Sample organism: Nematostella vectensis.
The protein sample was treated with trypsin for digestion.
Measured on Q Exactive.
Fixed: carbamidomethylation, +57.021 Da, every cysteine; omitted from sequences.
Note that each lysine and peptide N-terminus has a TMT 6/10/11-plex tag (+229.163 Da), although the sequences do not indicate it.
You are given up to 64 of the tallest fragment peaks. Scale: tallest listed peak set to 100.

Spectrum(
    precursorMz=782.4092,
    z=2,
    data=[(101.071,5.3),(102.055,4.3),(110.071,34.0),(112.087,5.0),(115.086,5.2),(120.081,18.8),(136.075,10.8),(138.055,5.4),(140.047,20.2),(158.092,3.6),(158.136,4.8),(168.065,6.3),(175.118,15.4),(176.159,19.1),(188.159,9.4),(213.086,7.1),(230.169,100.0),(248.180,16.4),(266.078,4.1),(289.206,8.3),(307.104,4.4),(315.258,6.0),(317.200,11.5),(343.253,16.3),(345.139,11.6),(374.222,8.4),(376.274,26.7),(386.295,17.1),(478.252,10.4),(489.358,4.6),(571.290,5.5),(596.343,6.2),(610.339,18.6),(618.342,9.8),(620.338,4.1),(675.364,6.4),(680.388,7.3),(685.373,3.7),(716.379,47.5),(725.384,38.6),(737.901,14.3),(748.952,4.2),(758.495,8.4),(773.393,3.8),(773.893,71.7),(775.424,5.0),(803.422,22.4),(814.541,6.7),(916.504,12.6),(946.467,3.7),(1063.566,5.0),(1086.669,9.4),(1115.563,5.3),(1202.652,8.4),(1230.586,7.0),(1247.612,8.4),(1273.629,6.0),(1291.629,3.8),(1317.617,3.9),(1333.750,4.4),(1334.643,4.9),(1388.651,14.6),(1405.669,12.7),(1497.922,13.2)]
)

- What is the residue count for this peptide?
  The peptide has 12 residues.

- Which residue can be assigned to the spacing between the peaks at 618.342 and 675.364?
  The match is glycine (G): gap 57.022, residue mass 57.021.

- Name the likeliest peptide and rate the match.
  SGPFGQIFRPDN, probability 99%

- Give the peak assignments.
  immonium Q at 101.071; immonium R-NH3 at 112.087; immonium F at 120.081; intact tag at 230.169; a1 at 289.206; b1 at 317.200; y3 at 345.139; b2 at 374.222; b9++ at 610.339; b4 at 618.342; b5 at 675.364; b11++ at 716.379; parent-H2O++ at 773.393; parent-NH3++ at 773.893; a6 at 775.424; b6 at 803.422; b7 at 916.504; y8 at 946.467; b8 at 1063.566; b9-NH3 at 1202.652; y11-NH3 at 1230.586; y11 at 1247.612

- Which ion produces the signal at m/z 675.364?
  Peak at m/z 675.364, assigned b5: the first 5 residues (SGPFG), charge 1+.

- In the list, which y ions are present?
  y3, y8 and y11.

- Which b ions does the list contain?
  b1, b2, b4, b5, b6, b7, b8, b9 and b11.